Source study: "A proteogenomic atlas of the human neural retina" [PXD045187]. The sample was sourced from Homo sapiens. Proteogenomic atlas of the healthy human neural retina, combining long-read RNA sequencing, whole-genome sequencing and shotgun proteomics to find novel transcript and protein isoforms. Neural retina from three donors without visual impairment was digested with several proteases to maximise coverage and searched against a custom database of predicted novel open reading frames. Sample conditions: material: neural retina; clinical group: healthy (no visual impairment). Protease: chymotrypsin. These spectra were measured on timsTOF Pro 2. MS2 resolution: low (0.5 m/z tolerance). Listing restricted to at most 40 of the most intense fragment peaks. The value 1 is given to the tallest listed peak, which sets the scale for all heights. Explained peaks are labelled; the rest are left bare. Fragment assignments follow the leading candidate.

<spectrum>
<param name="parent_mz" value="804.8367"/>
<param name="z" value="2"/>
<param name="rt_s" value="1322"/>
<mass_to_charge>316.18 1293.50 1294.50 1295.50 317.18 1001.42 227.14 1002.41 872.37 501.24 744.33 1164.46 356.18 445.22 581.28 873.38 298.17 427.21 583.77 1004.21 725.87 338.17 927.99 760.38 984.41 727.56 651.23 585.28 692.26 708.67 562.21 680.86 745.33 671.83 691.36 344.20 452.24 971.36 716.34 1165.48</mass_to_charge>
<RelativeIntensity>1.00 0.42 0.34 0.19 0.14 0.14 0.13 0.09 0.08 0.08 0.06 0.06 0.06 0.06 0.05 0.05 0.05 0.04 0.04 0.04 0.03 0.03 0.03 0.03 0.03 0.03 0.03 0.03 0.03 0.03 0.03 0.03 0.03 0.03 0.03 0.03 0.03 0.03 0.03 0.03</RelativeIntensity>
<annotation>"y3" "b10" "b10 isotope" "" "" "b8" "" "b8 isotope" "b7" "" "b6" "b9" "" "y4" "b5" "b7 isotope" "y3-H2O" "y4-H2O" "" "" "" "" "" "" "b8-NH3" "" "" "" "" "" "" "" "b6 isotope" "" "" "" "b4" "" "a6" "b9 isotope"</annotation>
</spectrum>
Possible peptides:
#1 PPQEEYQEYEPEA - confident, 99%
Elemental formula: C71H97N15O28; Monoisotopic mass: 1607.6627 Da; Protein: Beta-synuclein (SNCB, Q16143); Location: 122-134; Taxon: Homo sapiens; Order not fixed by the main ion series: P1-E4, P11-A13